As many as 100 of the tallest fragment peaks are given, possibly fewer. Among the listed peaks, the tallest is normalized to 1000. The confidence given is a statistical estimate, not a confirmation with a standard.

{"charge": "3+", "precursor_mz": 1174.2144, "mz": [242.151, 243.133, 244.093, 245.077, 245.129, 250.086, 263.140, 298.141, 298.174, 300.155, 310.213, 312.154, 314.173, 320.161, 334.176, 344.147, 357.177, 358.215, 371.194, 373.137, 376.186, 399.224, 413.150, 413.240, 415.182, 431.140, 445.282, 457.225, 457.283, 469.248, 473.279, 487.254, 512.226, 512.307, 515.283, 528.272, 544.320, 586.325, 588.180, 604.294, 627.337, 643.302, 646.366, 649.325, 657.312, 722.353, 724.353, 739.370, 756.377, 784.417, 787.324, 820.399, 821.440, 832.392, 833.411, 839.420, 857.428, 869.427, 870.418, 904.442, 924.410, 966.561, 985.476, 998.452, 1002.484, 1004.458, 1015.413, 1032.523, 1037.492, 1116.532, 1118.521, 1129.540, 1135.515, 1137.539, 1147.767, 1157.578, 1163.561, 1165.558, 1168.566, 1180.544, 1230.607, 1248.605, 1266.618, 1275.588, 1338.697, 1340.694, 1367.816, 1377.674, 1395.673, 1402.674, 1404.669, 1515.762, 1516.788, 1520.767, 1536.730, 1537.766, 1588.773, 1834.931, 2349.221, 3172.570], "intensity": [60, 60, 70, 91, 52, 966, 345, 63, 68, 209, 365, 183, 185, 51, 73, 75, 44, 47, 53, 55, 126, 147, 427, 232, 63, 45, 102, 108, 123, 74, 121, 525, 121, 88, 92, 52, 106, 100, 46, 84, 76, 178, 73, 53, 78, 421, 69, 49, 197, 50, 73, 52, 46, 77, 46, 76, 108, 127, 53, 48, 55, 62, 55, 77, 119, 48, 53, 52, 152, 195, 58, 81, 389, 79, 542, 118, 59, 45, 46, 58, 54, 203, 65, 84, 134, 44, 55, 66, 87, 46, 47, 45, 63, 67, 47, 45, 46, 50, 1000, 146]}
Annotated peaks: 250.086 y2+ +AC(+57.02) | 413.150 y3+ +Y | 722.353 y6+ +PIV | 869.427 y7+ +F | 314.173 b3+ +IAE | 413.240 b4+ +V | 512.307 b5+ +V | 627.337 b6+ +D | 756.377 b7+ +E | 857.428 b8+ +T | 1135.515 b10+ +YD | 1248.605 b11+ +L | 1395.673 b12+ +F | 839.420 b8-H2O+ | 1002.484 b9-H2O+ | 1230.607 b11-H2O+ | 1377.674 b12-H2O+ | 300.155 int. AEV | 310.213 int. PIV | 334.176 int. VYA | 344.147 int. VDE | 357.177 int. DQI | 358.215 int. FPI | 371.194 int. QIE | 373.137 int. EDQ | 376.186 int. DLF | 399.224 int. AEVV | 415.182 int. DLDA | 431.140 int. DADE | 457.283 int. FPIV | 473.279 int. PIVY | 487.254 int. IEFP
Best hit: IAEVVDETYDLFLDLDADEDQIEFPIVYAC(+57.02)
How sure: very high, 99%
Alternative assignments: n/a
Formula: C159H234N32O56S; Bonds covered: 13 of 29; From protein: Large ribosomal subunit assembly factor BipA (typA, A0ABY3Z130); Taxon: Streptomyces rimosus; Peptide ends: one end was not made by the enzyme

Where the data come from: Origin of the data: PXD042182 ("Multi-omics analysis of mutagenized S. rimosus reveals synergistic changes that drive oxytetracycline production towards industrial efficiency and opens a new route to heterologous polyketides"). Material from Streptomyces rimosus subsp. rimosus was analysed. The sample: material: cells. The digest was prepared with trypsin. Instrument for these spectra: Q Exactive HF. Charge deconvolution was applied to those fragments whose charge was readable.